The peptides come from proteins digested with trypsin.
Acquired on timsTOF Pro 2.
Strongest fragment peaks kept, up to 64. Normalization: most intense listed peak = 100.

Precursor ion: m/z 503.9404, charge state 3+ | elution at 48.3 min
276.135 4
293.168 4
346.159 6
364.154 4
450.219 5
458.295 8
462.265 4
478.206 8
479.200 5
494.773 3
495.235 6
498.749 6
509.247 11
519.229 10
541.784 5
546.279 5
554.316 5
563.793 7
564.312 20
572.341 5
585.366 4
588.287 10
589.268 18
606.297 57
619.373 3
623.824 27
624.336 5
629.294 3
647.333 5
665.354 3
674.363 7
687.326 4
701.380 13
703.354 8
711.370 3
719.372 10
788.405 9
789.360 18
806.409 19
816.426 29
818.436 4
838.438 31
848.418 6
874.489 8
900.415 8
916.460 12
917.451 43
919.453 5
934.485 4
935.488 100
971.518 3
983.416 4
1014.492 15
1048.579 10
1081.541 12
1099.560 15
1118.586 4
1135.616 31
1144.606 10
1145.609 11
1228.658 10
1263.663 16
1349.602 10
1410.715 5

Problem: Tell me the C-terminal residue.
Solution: T, threonine.

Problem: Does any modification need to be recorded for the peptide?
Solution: Nope.

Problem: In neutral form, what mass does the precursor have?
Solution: 1508.799 Da = 3 × (m/z − 1.00728).

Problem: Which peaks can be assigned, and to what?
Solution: 458.295 -> y4, 572.341 -> y5 +N, 701.380 -> y6 +E, 838.438 -> y7 +H, 935.488 -> y8 +P, 1048.579 -> y9 +L, 1135.616 -> y10 +S, 1263.663 -> y11 +Q, 1410.715 -> y12 +F, 1118.586 -> y10-NH3, 623.824 -> y11-NH3++, 478.206 -> PHEN internal, 509.247 -> HENK internal, 606.297 -> PHENK internal, 703.354 -> PHENKP internal

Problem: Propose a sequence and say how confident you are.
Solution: VFQSLPHENKPLT
Probability correct: 0.99
Other possibilities: nothing close